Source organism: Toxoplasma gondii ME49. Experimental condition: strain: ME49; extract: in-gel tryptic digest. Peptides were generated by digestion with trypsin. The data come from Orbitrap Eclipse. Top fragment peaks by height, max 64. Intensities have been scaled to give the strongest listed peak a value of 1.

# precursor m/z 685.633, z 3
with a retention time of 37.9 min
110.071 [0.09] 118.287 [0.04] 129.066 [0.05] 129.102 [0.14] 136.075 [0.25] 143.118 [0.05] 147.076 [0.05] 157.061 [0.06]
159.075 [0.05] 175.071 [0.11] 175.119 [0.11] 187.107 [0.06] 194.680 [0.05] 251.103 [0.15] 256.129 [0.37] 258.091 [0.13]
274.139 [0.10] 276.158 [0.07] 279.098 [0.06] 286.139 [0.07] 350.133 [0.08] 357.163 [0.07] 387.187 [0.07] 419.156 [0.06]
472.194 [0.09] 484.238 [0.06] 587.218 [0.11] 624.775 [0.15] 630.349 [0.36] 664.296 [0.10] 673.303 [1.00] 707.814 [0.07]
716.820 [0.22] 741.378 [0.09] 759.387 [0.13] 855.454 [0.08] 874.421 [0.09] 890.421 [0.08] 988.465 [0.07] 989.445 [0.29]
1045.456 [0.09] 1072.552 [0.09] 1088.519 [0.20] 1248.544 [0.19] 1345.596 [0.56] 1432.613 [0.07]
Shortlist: {"SSVADYSPC[Carbamidomethyl]VDDEPKEEK": "high, 99%"}
Calculated monoisotopic mass: 2053.8786 Da
Source protein: RNA polymerase I specific transcription initiation factor RRN3 (TGME49_238880, S8F4W9)
Observed mass: 2053.877 Da
Ion assignments: 129.102 = y1-H2O, 136.075 = imm(Y), 147.076 = a2, 157.061 = b2-H2O, 175.071 = b2, 187.107 = int. SV, 251.103 = int. YS, 256.129 = b3-H2O, 258.091 = int. PC[Carbamidomethyl], 274.139 = b3, 276.158 = y2, 279.098 = int. DY, 286.139 = int. VAD, 350.133 = int. ADY, 357.163 = int. PC[Carbamidomethyl]V, 387.187 = y3-H2O, 484.238 = int. EPKE, 587.218 = int. PC[Carbamidomethyl]VDD, 624.775 = y10(2+), 630.349 = y5, 664.296 = y11-H2O(2+), 673.303 = y11(2+), 707.814 = y12-H2O(2+), 716.820 = y12(2+), 741.378 = y6-H2O, 759.387 = y6, 874.421 = y7, 989.445 = y8, 1088.519 = y9, 1248.544 = y10, 1345.596 = y11, 1432.613 = y12